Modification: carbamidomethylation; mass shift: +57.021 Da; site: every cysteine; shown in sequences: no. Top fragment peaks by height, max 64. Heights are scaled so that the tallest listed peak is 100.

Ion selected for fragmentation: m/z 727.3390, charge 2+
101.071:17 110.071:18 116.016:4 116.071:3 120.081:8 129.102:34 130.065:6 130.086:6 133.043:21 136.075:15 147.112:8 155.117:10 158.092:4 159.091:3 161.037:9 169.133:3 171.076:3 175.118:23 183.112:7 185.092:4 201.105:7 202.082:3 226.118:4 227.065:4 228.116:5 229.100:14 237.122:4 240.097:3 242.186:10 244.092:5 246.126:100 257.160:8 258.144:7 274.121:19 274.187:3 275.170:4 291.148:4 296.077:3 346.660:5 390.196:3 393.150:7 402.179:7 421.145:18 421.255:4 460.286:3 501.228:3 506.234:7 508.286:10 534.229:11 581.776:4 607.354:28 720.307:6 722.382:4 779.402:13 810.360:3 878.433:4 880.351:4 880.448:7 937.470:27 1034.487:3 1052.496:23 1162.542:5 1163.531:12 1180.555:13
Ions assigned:
175.118 → y1+
274.187 → y2+
421.255 → y3+
508.286 → y4+
607.354 → y5+
722.382 → y6+
779.402 → y7+
880.448 → y8+
937.470 → y9+
1052.496 → y10+
1180.555 → y11+
274.121 → b2+
402.179 → b3+
158.092 → y1-NH3+
257.160 → y2-NH3+
1034.487 → y10-H2O+
1162.542 → y11-H2O+
1163.531 → y11-NH3+
581.776 → y11-H2O++
133.043 → a1+
246.126 → a2+
244.092 → int QD
101.071 → Imm-Q
120.081 → Imm-F
Candidates, best first:
1. CLQDGTGDVSFVR 0.99
Modified residues: only the fixed ones | Formula: C60H96N18O22S | Error: -2.3 ppm | Bonds covered: 11 of 12 | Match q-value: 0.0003 | Observed mass: 1452.663 Da | Order not fixed by the main ion series: C1-L2

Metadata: The biological source of the sample is Rattus norvegicus. Sample details: method: nanoLC-MS/MS, data-dependent acquisition, label-free. The proteins underwent trypsin digestion.